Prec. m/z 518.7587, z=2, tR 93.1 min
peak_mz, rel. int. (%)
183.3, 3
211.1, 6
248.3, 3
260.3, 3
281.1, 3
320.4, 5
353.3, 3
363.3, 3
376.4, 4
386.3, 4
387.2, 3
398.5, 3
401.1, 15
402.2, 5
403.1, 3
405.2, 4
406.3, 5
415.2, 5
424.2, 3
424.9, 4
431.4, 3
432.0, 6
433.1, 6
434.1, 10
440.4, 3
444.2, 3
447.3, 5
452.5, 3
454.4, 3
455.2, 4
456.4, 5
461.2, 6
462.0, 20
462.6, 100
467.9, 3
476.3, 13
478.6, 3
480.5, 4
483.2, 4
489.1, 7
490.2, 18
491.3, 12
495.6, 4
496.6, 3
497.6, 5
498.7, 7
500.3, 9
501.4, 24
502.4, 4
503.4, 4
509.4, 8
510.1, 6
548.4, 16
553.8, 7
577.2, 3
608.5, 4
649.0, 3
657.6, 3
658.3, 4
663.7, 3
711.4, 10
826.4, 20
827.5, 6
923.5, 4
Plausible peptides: {"IPDYFPER": "tentative", "LPDYFPER": "tentative"}
I/L variants: identical fragment masses.
Observed mass: 1035.503 Da
Peak identities for the leading candidate: 401.1 [y3]; 548.4 [y4]; 711.4 [y5]; 826.4 [y6]; 923.5 [y7]; 462.6 [y7++]; 211.1 [b2]; 489.1 [b4]; 183.3 [a2]; 402.2 [y3 13C]; 827.5 [y6 13C]

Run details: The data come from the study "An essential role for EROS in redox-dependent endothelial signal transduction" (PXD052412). The sample material stems from Homo sapiens. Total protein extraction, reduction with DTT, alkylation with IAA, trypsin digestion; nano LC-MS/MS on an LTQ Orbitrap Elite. Conditions of this sample: strain: HUVEC; material: cells. The digestion used trypsin. Measured on LTQ Orbitrap Elite (CID). Expect fragment mass errors of up to 0.5 m/z.